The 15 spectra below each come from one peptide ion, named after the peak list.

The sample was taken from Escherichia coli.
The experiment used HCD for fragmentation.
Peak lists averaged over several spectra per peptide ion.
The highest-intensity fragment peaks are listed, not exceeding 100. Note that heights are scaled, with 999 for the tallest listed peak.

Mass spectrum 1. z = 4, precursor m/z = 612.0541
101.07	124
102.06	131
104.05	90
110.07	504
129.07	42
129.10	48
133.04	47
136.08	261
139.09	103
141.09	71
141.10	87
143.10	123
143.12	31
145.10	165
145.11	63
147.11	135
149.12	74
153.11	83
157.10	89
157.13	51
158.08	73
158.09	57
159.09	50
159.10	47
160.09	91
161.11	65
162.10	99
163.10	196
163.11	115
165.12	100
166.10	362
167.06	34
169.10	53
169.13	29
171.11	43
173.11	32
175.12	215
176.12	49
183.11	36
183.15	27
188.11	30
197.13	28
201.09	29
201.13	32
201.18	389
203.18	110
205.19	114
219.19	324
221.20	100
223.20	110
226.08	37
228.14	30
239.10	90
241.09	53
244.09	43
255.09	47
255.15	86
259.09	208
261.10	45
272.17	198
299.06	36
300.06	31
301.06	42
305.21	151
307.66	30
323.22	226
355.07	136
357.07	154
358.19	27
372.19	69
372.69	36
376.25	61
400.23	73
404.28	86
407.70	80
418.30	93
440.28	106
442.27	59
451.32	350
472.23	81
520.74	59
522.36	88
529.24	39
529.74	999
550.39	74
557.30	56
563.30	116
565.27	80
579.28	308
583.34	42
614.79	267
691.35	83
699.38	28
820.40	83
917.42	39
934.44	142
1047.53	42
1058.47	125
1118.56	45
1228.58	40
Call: [iTRAQ8plex]-HDGEAEDVAVALNEQYQPR (prob. 99%)
Backbone bonds with an ion: 18 of 18
Fragment annotation:
  529.74 b7++
  110.07 imm(H)
  579.28 b8++
  614.79 b9++
  136.08 imm(Y)
  175.12 y1
  272.17 y2
  305.21 tag ion
  934.44 y7
  102.06 imm(E)
  1058.47 b7
  101.07 imm(Q)
  563.30 y4
  255.15 y2-NH3
  820.40 y6
  691.35 y5
  472.23 b6++
  407.70 b5++
  400.23 y3
  372.19 b4++
  442.27 b1
  520.74 b7-H2O++
  158.09 y1-NH3
  557.30 b2
  1118.56 y9
  1047.53 y8
  1228.58 b9
  917.42 y7-NH3
  372.69 b4++ isotope
  307.66 b3++

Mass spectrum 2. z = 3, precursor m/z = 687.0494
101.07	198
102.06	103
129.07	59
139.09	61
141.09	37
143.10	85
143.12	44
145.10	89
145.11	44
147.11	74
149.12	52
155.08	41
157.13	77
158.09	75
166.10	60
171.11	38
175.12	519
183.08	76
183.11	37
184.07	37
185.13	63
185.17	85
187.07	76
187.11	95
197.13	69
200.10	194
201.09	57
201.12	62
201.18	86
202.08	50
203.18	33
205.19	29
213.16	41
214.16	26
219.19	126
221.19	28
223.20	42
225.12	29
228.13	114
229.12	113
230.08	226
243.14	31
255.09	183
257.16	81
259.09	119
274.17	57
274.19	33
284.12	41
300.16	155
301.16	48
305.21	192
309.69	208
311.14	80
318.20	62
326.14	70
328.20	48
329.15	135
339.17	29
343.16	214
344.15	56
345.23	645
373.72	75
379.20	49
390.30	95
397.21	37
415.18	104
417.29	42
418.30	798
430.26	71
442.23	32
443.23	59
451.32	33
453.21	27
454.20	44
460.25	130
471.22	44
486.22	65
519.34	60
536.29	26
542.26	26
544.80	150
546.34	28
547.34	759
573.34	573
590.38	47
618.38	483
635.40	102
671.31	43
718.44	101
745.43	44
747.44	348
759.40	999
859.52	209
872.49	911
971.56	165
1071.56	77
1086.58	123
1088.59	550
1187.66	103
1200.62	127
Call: [iTRAQ8plex]-IEAQLNDVIADLDAVR (prob. 99%)
Backbone bonds with an ion: 13 of 15
Fragment annotation:
  759.40 y7
  872.49 y8
  418.30 b1
  547.34 b2
  345.23 y3
  573.34 y5
  1088.59 b7
  175.12 y1
  618.38 b3
  230.08 internal ND
  343.16 internal LND
  859.52 b5
  101.07 imm(Q)
  200.10 internal AQ
  305.21 tag ion
  971.56 y9
  300.16 internal IAD
  329.15 internal EAQ
  460.25 y4
  1200.62 y11
  1086.58 y10
  228.13 internal LN
  229.12 internal DL
  415.18 internal ADLD
  1187.66 b8
  102.06 imm(E)
  390.30 a1
  185.17 internal VI-CO
  257.16 y2-NH3
  311.14 internal EAQ-H2O
  157.13 internal IA-CO
  1071.56 b7-NH3
  183.08 internal EA-H2O
  187.07 internal AD
  158.09 y1-NH3
  185.13 internal IA
  201.12 internal DL-CO
  519.34 a2
  443.23 y4-NH3
  201.09 internal EA
  344.15 internal DLD
  202.08 internal ND-CO
  301.16 internal IAD isotope
  328.20 y3-NH3
  590.38 a3
  471.22 internal QLND
  143.12 internal AV-CO
  213.16 internal VI
  171.11 internal AV
  274.19 y2
  442.23 internal EAQL

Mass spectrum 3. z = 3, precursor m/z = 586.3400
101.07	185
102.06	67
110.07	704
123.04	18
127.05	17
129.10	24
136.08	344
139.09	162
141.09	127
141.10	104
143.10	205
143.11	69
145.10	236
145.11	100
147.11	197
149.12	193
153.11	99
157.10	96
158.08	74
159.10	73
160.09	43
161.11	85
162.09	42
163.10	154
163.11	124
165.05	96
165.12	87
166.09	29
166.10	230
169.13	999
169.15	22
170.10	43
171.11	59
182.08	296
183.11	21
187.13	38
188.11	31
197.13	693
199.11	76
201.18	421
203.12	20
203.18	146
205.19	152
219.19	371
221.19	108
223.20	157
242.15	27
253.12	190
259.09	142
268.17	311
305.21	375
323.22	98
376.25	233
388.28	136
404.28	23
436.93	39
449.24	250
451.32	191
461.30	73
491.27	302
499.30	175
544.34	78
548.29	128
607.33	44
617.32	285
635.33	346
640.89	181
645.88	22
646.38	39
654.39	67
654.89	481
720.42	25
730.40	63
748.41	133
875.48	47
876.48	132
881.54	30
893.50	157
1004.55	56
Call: [iTRAQ8plex]-ADGSLQK[iTRAQ8plex]PVAY (prob. 99%)
Backbone bonds with an ion: 9 of 10
Fragment annotation:
  654.89 b7++
  305.21 tag ion
  635.33 b4
  136.08 imm(Y)
  268.17 internal PVA
  491.27 b2
  182.08 y1
  617.32 b4-H2O
  449.24 y4
  376.25 b1
  253.12 y2
  101.07 imm(Q)
  748.41 b5
  876.48 b6
  548.29 b3
  730.40 b5-H2O
  607.33 a4
  646.38 b7-NH3++
  881.54 y5
  720.42 a5
  645.88 b7-H2O++

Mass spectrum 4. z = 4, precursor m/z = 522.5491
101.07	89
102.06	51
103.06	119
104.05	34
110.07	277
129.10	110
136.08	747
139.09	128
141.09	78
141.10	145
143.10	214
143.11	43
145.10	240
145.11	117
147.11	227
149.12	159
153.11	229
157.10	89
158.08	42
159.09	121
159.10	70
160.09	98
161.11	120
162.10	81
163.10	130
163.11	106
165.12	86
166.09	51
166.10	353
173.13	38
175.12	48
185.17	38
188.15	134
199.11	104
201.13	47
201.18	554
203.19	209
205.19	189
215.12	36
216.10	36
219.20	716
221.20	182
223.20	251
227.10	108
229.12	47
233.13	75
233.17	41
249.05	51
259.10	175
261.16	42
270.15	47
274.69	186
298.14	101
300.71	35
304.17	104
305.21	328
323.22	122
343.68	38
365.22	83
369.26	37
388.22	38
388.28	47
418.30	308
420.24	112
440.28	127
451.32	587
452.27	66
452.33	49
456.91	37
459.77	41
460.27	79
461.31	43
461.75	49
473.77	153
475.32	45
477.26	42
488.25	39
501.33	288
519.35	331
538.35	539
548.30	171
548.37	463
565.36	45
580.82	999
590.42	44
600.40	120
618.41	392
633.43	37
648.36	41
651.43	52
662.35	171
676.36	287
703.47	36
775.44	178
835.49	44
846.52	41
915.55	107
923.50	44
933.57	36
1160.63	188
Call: [iTRAQ8plex]-DGAAGVFLAANTFPK[iTRAQ8plex] (prob. 90%)
Backbone bonds with an ion: 7 of 14
Fragment annotation:
  451.32 y1
  548.37 y2
  305.21 tag ion
  676.36 b5
  274.69 y2++
  775.44 b6
  548.30 b3
  420.24 b1
  477.26 b2
  648.36 a5

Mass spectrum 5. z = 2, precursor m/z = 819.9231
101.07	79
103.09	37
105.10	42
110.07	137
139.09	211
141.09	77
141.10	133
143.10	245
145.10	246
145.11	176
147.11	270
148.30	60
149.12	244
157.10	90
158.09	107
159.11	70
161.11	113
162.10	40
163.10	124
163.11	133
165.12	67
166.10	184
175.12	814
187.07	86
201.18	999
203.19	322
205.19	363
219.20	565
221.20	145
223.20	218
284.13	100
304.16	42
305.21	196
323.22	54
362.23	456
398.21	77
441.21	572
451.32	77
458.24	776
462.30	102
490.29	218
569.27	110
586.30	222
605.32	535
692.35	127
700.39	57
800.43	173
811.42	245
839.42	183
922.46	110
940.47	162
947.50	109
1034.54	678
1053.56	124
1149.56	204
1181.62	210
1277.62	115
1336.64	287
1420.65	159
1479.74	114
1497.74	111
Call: [iTRAQ8plex]-GQDSFTIQPGER (prob. 99%)
Backbone bonds with an ion: 10 of 11
Fragment annotation:
  175.12 y1
  458.24 y4
  1034.54 y9
  441.21 y4-NH3
  605.32 b3
  362.23 b1
  811.42 parent-NH3++
  586.30 y5
  490.29 b2
  1181.62 b8
  1149.56 y10
  305.21 tag ion
  839.42 b5
  800.43 y7
  940.47 b6
  692.35 b4
  1053.56 b7
  1277.62 y11
  569.27 y5-NH3
  922.46 b6-H2O
  947.50 y8
  158.09 y1-NH3
  462.30 a2
  284.13 internal PGE
  187.07 internal GE
  101.07 imm(Q)
  304.16 y2

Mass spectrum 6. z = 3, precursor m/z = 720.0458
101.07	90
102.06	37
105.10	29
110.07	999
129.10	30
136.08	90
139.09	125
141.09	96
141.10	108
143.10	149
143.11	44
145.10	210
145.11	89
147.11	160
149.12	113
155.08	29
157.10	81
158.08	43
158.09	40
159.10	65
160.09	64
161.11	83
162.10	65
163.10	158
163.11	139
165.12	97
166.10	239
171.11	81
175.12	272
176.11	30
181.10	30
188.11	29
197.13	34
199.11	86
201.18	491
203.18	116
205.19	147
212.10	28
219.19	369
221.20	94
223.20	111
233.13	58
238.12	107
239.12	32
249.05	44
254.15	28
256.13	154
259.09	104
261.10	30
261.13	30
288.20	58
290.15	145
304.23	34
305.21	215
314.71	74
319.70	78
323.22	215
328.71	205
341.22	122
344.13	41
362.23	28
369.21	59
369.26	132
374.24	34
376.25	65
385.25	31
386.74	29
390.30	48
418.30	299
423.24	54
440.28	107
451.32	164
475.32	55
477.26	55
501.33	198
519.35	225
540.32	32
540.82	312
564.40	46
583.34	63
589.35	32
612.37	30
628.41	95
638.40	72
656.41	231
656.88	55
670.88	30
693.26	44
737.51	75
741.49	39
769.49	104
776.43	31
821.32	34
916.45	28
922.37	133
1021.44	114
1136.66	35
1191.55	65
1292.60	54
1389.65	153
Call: [iTRAQ8plex]-ITHIPTGIVTQC[Carbamidomethyl]QN[Deamidated]DR (prob. 99%)
Backbone bonds with an ion: 12 of 15
Fragment annotation:
  110.07 imm(H)
  418.30 b1
  175.12 y1
  656.41 b3
  519.35 b2
  305.21 tag ion
  328.71 b3++
  501.33 b2-H2O
  256.13 internal PTG
  1389.65 y12
  290.15 y2
  922.37 y7
  1021.44 y8
  238.12 internal PTG-H2O
  769.49 b4
  628.41 a3
  101.07 imm(Q)
  319.70 b3-H2O++
  638.40 b3-H2O
  376.25 b4-H2O++
  1191.55 y10
  369.21 internal IPTG
  1292.60 y11
  390.30 a1
  693.26 y5
  158.09 y1-NH3
  741.49 a4
  821.32 y6
  385.25 b4++

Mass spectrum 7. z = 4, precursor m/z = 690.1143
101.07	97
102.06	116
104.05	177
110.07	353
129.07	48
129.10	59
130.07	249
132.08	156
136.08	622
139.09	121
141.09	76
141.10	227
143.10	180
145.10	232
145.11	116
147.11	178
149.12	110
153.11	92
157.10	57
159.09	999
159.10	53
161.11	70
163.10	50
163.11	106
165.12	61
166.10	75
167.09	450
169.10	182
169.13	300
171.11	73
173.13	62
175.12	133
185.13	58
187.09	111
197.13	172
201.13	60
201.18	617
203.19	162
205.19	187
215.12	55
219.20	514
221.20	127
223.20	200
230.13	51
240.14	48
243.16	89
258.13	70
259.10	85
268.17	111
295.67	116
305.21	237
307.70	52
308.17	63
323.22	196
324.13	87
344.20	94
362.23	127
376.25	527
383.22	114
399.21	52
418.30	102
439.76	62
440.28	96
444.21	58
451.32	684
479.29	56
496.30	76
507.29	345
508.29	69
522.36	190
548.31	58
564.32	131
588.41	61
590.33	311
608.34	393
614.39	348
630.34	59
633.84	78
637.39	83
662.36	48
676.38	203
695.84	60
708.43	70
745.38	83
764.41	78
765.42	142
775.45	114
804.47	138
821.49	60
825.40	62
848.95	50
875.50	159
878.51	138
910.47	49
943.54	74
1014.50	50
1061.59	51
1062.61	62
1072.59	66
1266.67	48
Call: [iTRAQ8plex]-AMTPVAWWMLHEETVYK[iTRAQ8plex]G (prob. 90%)
Backbone bonds with an ion: 7 of 17
Fragment annotation:
  159.09 imm(W)
  136.08 imm(Y)
  376.25 b1
  608.34 b3
  110.07 imm(H)
  507.29 b2
  590.33 b3-H2O
  305.21 tag ion
  104.05 imm(M)
  875.50 b6
  804.47 b5
  102.06 imm(E)
  268.17 internal PVA
  633.84 y8++
  508.29 b2 isotope
  1062.61 b7 isotope
  444.21 internal AWW
  479.29 a2
  1061.59 b7
  848.95 y11++
  1266.67 y8

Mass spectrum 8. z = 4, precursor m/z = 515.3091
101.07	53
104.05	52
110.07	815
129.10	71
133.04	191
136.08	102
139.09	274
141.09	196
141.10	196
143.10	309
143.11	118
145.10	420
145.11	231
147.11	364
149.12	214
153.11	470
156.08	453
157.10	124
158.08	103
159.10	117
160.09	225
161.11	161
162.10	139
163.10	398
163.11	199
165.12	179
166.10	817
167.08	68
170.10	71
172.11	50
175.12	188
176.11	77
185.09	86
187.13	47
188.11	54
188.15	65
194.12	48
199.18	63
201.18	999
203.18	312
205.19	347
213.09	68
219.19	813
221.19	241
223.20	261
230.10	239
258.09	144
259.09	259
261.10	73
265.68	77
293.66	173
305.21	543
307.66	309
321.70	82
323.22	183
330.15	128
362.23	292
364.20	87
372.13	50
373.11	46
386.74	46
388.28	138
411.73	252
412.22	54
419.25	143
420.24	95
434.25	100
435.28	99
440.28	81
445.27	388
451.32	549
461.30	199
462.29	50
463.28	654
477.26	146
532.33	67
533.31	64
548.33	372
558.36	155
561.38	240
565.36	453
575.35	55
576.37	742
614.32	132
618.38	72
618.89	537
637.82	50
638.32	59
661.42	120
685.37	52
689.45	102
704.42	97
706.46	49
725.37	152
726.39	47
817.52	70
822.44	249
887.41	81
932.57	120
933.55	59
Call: [iTRAQ8plex]-GTLIK[iTRAQ8plex]DPC[Carbamidomethyl]NK[iTRAQ8plex] (prob. 99%)
Backbone bonds with an ion: 8 of 9
Fragment annotation:
  576.37 b3
  463.28 b2
  451.32 y1
  305.21 tag ion
  618.89 b6++
  565.36 y2
  445.27 b2-H2O
  548.33 y2-NH3
  362.23 b1
  411.73 y4++
  822.44 y4
  561.38 b5++
  133.04 imm(C(cam))
  558.36 b3-H2O
  661.42 internal IK[iTRAQ8plex]D
  689.45 b4
  435.28 a2
  412.22 y4++ isotope
  372.13 internal PC[Carbamidomethyl]N
  373.11 internal DPC[Carbamidomethyl]

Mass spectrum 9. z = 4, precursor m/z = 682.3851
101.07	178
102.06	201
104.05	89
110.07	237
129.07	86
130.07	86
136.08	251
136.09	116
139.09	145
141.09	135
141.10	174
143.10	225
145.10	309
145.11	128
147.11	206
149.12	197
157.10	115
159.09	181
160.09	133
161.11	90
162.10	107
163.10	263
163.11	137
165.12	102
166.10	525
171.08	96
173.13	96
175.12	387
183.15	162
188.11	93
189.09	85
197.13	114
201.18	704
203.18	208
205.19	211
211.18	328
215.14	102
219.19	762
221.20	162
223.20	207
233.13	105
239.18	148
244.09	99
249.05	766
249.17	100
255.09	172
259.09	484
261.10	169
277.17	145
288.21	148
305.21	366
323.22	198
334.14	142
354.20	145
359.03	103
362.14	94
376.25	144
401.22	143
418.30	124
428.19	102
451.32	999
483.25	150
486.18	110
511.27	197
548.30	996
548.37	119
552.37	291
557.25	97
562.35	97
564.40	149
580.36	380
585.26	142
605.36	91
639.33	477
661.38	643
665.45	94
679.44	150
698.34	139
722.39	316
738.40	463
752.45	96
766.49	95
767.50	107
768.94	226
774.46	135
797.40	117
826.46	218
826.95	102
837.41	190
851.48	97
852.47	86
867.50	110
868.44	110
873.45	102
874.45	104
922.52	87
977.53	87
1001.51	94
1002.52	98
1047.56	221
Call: [iTRAQ8plex]-AGDIITSLN[Deamidated]GK[iTRAQ8plex]PLN[Deamidated]SFAELR (prob. 99%)
Backbone bonds with an ion: 11 of 19
Fragment annotation:
  548.30 b3
  661.38 b4
  175.12 y1
  305.21 tag ion
  722.39 y6
  768.94 y11++
  1047.56 y9
  826.46 y12++
  102.06 imm(E)
  837.41 y7
  288.21 y2
  376.25 b1
  774.46 b5
  136.09 y2-NH3++
  826.95 y12++ isotope

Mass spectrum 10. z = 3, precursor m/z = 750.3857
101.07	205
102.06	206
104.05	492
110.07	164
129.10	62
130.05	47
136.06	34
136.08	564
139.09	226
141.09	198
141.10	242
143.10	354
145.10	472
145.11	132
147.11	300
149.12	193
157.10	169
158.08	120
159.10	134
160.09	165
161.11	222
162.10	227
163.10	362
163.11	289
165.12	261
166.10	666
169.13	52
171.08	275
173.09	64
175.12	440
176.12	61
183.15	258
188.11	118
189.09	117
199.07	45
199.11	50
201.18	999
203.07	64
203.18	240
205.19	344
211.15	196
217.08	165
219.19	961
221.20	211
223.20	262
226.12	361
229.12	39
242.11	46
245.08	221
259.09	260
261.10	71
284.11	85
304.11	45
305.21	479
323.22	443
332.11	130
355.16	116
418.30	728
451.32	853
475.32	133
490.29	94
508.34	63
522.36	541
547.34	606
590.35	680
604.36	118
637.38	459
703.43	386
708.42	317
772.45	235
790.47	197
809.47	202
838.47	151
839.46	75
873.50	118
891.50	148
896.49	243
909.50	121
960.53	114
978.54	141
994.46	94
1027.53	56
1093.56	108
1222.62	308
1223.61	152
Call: [iTRAQ8plex]-IGDISTSN[Deamidated]EMSTADAK[iTRAQ8plex] (prob. 99%)
Backbone bonds with an ion: 15 of 15
Fragment annotation:
  451.32 y1
  418.30 b1
  590.35 b3
  522.36 y2
  104.05 imm(M)
  305.21 tag ion
  637.38 y3
  703.43 b4
  708.42 y4
  1222.62 b9
  896.49 y6
  772.45 b5-H2O
  102.06 imm(E)
  809.47 y5
  790.47 b5
  891.50 b6
  978.54 b7
  475.32 b2
  332.11 internal SN[Deamidated]E
  873.50 b6-H2O
  960.53 b7-H2O
  1093.56 b8
  1027.53 y7
  304.11 internal TSN[Deamidated]

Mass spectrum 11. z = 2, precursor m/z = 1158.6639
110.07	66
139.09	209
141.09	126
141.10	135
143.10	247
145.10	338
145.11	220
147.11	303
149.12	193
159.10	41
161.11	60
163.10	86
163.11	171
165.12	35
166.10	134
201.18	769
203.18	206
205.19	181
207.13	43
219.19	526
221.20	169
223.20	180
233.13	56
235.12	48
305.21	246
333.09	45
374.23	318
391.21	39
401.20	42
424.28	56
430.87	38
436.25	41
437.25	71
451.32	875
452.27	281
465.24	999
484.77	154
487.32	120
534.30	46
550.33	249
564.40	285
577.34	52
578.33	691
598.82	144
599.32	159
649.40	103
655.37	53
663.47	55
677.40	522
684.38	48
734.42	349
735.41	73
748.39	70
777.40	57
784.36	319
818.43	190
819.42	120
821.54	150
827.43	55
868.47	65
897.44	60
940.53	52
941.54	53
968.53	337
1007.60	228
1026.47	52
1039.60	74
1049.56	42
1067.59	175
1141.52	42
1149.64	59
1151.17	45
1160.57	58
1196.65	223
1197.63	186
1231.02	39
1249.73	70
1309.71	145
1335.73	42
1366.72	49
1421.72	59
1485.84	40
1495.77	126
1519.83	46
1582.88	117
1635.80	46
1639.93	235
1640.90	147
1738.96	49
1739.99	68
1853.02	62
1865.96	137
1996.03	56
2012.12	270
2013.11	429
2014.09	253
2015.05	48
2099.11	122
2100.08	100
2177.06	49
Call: [iTRAQ8plex]-C[Carbamidomethyl]IVGPHVEIGEGTVLK[iTRAQ8plex] (prob. 99%)
Backbone bonds with an ion: 14 of 15
Fragment annotation:
  465.24 b1
  451.32 y1
  578.33 b2
  677.40 b3
  734.42 b4
  968.53 b6
  564.40 y2
  550.33 a2
  305.21 tag ion
  1639.93 y13
  1007.60 y7
  1196.65 b8
  818.43 b13-H2O++
  1067.59 b7
  599.32 b8++ isotope
  821.54 y5
  1640.90 y13 isotope
  1309.71 b9
  598.82 b8++
  1495.77 b11
  1582.88 y12
  649.40 a3
  1039.60 a7
  735.41 b4 isotope
  437.25 a1
  748.39 b11++
  1249.73 y9
  110.07 imm(H)
  1149.64 parent-H2O++
  663.47 y3
  827.43 b13++
  941.54 a6 isotope
  655.37 b9++
  940.53 a6
  1366.72 b10
  235.12 internal PH
  207.13 internal PH-CO
  1485.84 y11
  391.21 internal VGPH

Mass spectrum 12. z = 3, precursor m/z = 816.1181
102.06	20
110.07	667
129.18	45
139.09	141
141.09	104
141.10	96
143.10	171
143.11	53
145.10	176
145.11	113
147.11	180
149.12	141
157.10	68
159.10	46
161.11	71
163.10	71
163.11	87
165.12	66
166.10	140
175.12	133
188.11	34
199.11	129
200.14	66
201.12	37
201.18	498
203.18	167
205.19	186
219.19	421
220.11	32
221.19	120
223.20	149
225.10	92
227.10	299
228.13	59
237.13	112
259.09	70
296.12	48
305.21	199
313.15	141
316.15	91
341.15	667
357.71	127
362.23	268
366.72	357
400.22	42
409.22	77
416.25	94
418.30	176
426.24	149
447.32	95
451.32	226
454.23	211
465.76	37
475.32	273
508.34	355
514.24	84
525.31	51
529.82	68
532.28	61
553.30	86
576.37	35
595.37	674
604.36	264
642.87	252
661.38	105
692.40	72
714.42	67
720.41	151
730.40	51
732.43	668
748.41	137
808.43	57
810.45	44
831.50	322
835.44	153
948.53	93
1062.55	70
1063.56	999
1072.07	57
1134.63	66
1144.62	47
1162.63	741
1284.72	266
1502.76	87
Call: [iTRAQ8plex]-GIEGSSLDVPENIVHSGK[iTRAQ8plex] (prob. 99%)
Backbone bonds with an ion: 16 of 17
Fragment annotation:
  1063.56 b8
  1162.63 b9
  595.37 y3
  732.43 y4
  110.07 imm(H)
  341.15 internal PEN
  366.72 y4++
  508.34 y2
  831.50 y5
  227.10 internal PE
  475.32 b2
  362.23 b1
  1284.72 y9
  604.36 b3
  642.87 y9++
  451.32 y1
  454.23 internal PENI
  305.21 tag ion
  835.44 b6
  720.41 a5
  748.41 b5
  199.11 internal PE-CO
  357.71 y4-H2O++
  237.13 internal VH
  661.38 b4
  447.32 a2
  416.25 y5++
  948.53 b7
  225.10 internal HS
  316.15 internal SLD
  1502.76 b12
  553.30 internal PENIV
  692.40 y10++
  529.82 y7++
  714.42 y4-H2O
  1134.63 a9
  200.14 internal NI-CO
  228.13 internal NI
  730.40 b5-H2O
  1144.62 b9-H2O
  810.45 parent-NH3+++
  201.12 internal SL
  576.37 a3
  102.06 imm(E)

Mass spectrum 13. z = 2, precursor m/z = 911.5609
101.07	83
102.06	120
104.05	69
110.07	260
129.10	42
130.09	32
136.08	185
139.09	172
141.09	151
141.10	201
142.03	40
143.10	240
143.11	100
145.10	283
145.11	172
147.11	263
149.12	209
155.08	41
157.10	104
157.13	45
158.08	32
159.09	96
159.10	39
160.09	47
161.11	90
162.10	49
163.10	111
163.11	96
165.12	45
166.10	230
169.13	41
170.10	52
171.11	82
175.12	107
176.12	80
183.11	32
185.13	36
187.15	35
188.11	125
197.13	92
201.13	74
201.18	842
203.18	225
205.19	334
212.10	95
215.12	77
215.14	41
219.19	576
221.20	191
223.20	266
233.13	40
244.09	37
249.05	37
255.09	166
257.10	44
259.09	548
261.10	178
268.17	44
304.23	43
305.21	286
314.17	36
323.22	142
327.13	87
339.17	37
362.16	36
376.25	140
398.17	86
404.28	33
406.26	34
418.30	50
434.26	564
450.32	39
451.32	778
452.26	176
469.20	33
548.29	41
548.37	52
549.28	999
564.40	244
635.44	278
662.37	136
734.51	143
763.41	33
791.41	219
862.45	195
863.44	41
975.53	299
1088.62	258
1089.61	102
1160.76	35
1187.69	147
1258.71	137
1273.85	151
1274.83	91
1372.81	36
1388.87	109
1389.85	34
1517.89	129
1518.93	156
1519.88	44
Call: [iTRAQ8plex]-EN[Deamidated]LEALLVALK[iTRAQ8plex] (prob. 99%)
Backbone bonds with an ion: 10 of 10
Fragment annotation:
  549.28 b2
  451.32 y1
  434.26 b1
  975.53 b6
  305.21 tag ion
  635.44 y3
  1088.62 b7
  564.40 y2
  791.41 b4
  862.45 b5
  1273.85 y9
  1187.69 b8
  734.51 y4
  1258.71 b9
  662.37 b3
  102.06 imm(E)
  1388.87 y10
  1089.61 b7 isotope
  863.44 b5 isotope
  314.17 internal LEA
  1160.76 y8
  1389.85 y10 isotope
  406.26 a1
  763.41 a4

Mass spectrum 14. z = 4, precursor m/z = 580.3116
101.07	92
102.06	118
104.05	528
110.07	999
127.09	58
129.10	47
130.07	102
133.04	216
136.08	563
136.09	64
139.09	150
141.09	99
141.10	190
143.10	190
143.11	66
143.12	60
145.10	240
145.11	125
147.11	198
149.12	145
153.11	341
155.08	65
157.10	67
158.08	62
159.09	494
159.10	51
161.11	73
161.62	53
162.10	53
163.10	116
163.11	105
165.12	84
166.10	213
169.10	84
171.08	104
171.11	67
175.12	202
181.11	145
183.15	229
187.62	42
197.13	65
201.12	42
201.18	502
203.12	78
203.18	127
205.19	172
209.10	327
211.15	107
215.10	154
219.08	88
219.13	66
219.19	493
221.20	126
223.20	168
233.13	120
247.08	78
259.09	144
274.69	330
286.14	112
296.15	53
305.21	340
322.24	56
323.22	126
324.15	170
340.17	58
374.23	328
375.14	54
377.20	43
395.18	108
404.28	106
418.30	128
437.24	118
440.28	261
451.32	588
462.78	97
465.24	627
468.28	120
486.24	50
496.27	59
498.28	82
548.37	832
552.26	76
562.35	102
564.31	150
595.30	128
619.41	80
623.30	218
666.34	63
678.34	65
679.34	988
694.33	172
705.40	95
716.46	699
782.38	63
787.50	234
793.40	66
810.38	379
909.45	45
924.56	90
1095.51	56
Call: [iTRAQ8plex]-C[Carbamidomethyl]VN[Deamidated]MVADLWHAPAPK[iTRAQ8plex] (prob. 99%)
Backbone bonds with an ion: 12 of 14
Fragment annotation:
  110.07 imm(H)
  679.34 b3
  548.37 y2
  716.46 y4
  465.24 b1
  451.32 y1
  104.05 imm(M)
  159.09 imm(W)
  810.38 b4
  305.21 tag ion
  274.69 y2++
  209.10 internal HA
  787.50 y5
  133.04 imm(C(cam))
  141.10 internal AP-CO
  324.15 internal WH
  215.10 internal VN[Deamidated]
  564.31 b2
  181.11 internal HA-CO
  437.24 a1
  286.14 internal VAD
  395.18 internal WHA
  462.78 y6++
  705.40 y10++
  924.56 y6
  219.08 internal N[Deamidated]M-CO
  169.10 internal AP
  619.41 y3
  247.08 internal N[Deamidated]M
  552.26 internal DLWH
  171.11 internal VA
  782.38 a4
  143.12 internal VA-CO
  1095.51 b7
  296.15 internal WH-CO
  486.24 internal ADLW
  909.45 b5
  377.20 internal HAPA

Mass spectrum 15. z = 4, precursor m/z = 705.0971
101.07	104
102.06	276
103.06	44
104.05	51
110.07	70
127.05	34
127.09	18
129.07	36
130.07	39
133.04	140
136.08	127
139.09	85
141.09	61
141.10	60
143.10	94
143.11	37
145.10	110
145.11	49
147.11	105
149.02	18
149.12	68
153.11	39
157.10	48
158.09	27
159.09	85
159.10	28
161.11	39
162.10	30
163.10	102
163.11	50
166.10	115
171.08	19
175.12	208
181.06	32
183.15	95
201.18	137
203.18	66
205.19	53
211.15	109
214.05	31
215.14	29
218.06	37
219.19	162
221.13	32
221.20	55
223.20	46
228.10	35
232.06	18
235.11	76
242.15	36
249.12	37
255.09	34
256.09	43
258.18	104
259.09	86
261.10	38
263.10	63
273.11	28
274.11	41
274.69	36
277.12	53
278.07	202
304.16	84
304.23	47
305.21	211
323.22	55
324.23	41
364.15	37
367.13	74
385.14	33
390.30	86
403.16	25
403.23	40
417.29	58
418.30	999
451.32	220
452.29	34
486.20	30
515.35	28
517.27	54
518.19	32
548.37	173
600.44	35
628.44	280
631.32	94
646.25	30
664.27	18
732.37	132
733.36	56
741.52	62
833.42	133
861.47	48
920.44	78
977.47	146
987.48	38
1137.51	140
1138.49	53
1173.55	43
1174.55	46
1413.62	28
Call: [iTRAQ8plex]-IPLLQN[Deamidated]GTFDFEC[Carbamidomethyl]GSTTNNVER (prob. 99%)
Backbone bonds with an ion: 15 of 21
Fragment annotation:
  418.30 b1
  628.44 b3
  102.06 imm(E)
  305.21 tag ion
  175.12 y1
  977.47 y9
  1137.51 y10
  133.04 imm(C(cam))
  833.42 y7
  732.37 y6
  101.07 imm(Q)
  631.32 y5
  390.30 a1
  304.16 y2
  920.44 y8
  741.52 b4
  517.27 y4
  256.09 internal N[Deamidated]GT-H2O
  324.23 internal PLL
  274.11 internal N[Deamidated]GT
  403.23 y3
  364.15 internal TFD
  600.44 a3
  452.29 internal PLLQ
  515.35 b2
  1413.62 y12
  158.09 y1-NH3